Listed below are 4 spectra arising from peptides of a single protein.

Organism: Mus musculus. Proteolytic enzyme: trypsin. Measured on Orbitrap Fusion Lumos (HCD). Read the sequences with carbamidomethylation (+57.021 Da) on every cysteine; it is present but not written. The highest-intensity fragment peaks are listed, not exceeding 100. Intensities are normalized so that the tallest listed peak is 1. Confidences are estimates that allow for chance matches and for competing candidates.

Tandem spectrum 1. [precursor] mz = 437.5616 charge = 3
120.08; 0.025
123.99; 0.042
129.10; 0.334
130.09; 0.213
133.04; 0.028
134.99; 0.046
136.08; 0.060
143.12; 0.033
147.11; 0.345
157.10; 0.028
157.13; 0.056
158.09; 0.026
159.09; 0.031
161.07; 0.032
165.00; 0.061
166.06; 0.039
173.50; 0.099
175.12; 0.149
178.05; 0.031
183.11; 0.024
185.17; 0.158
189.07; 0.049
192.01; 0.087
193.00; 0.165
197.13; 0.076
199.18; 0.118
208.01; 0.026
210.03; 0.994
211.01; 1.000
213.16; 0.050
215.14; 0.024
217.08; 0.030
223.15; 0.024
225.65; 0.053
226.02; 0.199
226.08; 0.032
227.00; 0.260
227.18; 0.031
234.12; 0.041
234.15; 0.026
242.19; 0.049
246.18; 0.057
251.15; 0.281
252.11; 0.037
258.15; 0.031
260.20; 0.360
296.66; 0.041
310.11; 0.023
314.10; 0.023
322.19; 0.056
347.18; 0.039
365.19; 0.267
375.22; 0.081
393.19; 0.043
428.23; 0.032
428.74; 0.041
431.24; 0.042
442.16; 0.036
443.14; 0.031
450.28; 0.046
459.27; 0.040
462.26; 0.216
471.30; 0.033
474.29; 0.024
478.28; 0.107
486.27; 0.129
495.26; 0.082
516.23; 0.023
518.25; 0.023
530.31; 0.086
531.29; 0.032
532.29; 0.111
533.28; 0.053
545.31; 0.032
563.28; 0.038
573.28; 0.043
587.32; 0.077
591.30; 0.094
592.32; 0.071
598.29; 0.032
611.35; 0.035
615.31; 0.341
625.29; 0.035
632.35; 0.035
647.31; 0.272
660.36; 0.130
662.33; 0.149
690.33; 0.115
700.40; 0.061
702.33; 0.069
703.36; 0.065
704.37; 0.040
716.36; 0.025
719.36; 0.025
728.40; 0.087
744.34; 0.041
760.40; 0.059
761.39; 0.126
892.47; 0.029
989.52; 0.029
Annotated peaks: 147.11 (y1) | 260.20 (y2) | 375.22 (y3) | 462.26 (y4) | 591.30 (y5) | 719.36 (y6) | 251.15 (b2) | 365.19 (b3) | 478.28 (b4) | 592.32 (b5) | 296.66 (b5++) | 129.10 (y1-H2O) | 130.09 (y1-NH3) | 242.19 (y2-H2O) | 702.33 (y6-NH3) | 347.18 (b3-H2O) | 703.36 (b6-NH3) | 223.15 (a2) | 450.28 (a4)
Call: LHNLNQESDLK
Confidence: 0.99

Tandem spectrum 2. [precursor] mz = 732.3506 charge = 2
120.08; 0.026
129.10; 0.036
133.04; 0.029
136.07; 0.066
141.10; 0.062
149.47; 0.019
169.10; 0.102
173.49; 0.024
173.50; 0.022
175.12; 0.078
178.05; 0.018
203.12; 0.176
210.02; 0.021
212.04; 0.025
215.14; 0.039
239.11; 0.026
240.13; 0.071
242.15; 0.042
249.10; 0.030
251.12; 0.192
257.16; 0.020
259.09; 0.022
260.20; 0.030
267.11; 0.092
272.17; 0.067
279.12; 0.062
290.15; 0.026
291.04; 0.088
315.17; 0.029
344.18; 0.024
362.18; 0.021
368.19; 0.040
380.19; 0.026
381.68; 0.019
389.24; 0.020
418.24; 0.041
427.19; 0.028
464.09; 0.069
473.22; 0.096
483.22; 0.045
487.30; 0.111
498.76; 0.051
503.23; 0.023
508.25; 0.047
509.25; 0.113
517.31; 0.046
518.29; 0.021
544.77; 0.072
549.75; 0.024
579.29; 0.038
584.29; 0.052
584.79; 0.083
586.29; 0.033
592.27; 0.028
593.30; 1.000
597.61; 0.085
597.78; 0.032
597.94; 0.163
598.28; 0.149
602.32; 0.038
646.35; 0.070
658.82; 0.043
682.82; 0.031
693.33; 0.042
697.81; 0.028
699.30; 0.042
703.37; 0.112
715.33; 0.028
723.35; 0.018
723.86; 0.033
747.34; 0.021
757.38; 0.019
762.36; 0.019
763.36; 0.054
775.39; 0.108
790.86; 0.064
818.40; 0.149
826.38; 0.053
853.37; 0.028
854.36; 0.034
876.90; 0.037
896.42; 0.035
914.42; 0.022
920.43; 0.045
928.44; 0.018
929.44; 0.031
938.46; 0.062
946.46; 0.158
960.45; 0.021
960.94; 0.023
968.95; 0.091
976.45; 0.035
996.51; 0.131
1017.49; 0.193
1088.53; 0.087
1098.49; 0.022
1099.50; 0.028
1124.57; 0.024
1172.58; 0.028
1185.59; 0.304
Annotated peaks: 175.12 (y1) | 272.17 (y2) | 487.30 (y4) | 602.32 (y5) | 703.37 (y6) | 818.40 (y7) | 946.46 (y8) | 1017.49 (y9) | 509.25 (y9++) | 1088.53 (y10) | 544.77 (y10++) | 1185.59 (y11) | 593.30 (y11++) | 658.82 (y12++) | 279.12 (b2) | 928.44 (y8-H2O) | 929.44 (y8-NH3) | 584.29 (y11-H2O++) | 584.79 (y11-NH3++) | 251.12 (a2) | 723.35 (precursor-H2O++) | 141.10 (internal PA-CO) | 169.10 (internal PA) | 240.13 (internal PAA) | 368.19 (internal PAAQ) | 483.22 (internal PAAQD) | 120.08 (F immonium)
Call: FMPAAQDTDSKPR
Confidence: 0.99

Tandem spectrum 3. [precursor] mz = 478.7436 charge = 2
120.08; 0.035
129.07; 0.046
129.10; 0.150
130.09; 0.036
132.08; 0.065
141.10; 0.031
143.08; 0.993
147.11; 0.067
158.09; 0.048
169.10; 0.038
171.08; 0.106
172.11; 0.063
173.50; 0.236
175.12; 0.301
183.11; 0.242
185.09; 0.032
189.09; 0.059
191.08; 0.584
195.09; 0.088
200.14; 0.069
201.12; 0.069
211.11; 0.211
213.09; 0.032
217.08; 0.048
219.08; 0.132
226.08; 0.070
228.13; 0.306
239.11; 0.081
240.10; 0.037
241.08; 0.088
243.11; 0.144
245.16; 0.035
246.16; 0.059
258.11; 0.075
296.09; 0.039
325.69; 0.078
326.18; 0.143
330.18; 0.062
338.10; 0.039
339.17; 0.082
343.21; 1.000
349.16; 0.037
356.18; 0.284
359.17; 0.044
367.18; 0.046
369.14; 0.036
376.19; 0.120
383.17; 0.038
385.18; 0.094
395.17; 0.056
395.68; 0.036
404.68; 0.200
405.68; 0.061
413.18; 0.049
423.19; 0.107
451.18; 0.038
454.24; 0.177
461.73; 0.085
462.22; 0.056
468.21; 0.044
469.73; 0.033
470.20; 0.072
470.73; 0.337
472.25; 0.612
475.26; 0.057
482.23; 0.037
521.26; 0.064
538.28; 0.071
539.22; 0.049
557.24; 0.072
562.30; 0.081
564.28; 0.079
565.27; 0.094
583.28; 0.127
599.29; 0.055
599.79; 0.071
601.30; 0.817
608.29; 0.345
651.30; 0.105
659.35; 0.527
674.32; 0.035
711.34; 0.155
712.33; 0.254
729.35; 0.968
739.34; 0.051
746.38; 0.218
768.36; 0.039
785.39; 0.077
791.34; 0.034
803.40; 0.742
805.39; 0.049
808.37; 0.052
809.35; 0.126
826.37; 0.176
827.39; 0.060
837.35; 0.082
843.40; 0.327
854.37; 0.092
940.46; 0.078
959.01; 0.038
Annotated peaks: 175.12 (y1) | 246.16 (y2) | 343.21 (y3) | 472.25 (y4) | 601.30 (y5) | 729.35 (y6) | 843.40 (y7) | 228.13 (b2) | 158.09 (y1-NH3) | 326.18 (y3-NH3) | 454.24 (y4-H2O) | 583.28 (y5-H2O) | 712.33 (y6-NH3) | 356.18 (y6-H2O++) | 826.37 (y7-NH3) | 211.11 (b2-NH3) | 339.17 (b3-NH3) | 468.21 (b4-NH3) | 200.14 (a2) | 141.10 (internal PA-CO) | 169.10 (internal PA) | 240.10 (internal QE-H2O) | 243.11 (internal NQ) | 258.11 (internal QE)
Call: LNQEEPAR
Confidence: 0.99
Another precursor seems to contribute: SMSSTHGSPSVNSR/3 at m/z 478.55, with 219.08 (b2) | 376.19 (y3) | 475.26 (y4) | 562.30 (y5) | 659.35 (y6) | 746.38 (y7) | 803.40 (y8) | 940.46 (y9)

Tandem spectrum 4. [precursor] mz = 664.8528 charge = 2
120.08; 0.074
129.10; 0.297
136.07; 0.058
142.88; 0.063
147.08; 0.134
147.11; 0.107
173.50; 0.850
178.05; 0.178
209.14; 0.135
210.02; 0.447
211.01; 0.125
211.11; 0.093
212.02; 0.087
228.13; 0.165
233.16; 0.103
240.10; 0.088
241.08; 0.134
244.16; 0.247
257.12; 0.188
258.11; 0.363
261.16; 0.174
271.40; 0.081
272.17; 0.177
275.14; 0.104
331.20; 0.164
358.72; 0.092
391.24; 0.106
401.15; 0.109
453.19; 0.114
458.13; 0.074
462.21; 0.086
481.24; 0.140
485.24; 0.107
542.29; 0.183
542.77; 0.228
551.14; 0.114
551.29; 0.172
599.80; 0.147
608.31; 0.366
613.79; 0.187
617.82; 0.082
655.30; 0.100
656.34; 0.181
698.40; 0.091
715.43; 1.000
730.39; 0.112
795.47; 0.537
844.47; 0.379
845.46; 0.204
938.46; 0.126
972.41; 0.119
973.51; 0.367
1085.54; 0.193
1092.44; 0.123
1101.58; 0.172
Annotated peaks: 147.11 (y1) | 244.16 (y2) | 391.24 (y3) | 715.43 (y6) | 844.47 (y7) | 973.51 (y8) | 1101.58 (y9) | 551.29 (y9++) | 608.31 (y10++) | 228.13 (b2) | 485.24 (b4) | 938.46 (b8) | 1085.54 (b9) | 129.10 (y1-H2O) | 698.40 (y6-NH3) | 542.29 (y9-H2O++) | 542.77 (y9-NH3++) | 599.80 (y10-NH3++) | 211.11 (b2-NH3) | 656.34 (precursor-NH3++) | 240.10 (internal QE-H2O) | 258.11 (internal QE) | 120.08 (F immonium)
Call: LNQEEPARFPK
Confidence: 0.99

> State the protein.
FYN-binding protein 1 (Fyb1, O35601).

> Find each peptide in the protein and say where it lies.
LHNLNQESDLK (137-147), FMPAAQDTDSKPR (178-190), LNQEEPAR (294-301), LNQEEPARFPK (294-304).

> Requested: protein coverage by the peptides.
Covered residues: 35/819 (4%).